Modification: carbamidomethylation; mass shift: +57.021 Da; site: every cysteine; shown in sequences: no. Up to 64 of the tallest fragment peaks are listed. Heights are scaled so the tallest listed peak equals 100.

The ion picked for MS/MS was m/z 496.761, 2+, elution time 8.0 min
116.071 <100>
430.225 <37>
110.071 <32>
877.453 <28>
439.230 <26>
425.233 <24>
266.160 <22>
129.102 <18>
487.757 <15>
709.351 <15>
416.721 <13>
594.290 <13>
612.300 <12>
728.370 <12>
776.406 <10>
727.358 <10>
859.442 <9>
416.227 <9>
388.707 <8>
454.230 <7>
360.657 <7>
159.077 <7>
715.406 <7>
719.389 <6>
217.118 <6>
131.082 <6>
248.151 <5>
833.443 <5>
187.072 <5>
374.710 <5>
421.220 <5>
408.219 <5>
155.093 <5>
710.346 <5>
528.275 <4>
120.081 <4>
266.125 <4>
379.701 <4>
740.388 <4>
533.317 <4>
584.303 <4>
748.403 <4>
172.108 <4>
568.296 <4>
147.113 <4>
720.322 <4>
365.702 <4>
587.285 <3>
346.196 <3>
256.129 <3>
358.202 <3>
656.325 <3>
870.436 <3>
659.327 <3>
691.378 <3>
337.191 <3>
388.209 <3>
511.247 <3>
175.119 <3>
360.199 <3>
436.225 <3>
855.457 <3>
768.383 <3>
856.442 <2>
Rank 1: HKPGLGEGTP
Conf.: confident
Elemental formula: C43H69N13O14
Theoretical neutral mass: 991.5087 Da
Bonds covered: 6 of 9
From protein: Protein S100-A9 (S100A9, P06702)
Position in protein: 105-114
Species: Homo sapiens
Observed mass: 991.507 Da
Annotation: {"116.071": "y1", "430.225": "b9-H2O++", "110.071": "Imm-H", "877.453": "b9", "439.230": "b9++", "266.160": "b2", "487.757": "parent-H2O++", "709.351": "y8-H2O", "612.300": "y7-H2O", "776.406": "b8", "727.358": "y8", "859.442": "b9-H2O", "388.707": "b8++", "454.230": "internal PGLGE", "159.077": "internal GT", "719.389": "b7", "217.118": "y2", "131.082": "internal GT-CO", "248.151": "b2-H2O", "187.072": "internal GE", "379.701": "b8-H2O++", "533.317": "b5", "256.129": "y3-H2O", "360.199": "b7++", "855.457": "y9"}

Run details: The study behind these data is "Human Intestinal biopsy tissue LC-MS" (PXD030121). The sample originates from Homo sapiens. Conditions of this sample: material: colon biopsy tissue; clinical group: severe ulcerative colitis; treatment: none (no infliximab history). Digestion: trypsin. MS/MS on Orbitrap Exploris 480, fragmentation by HCD.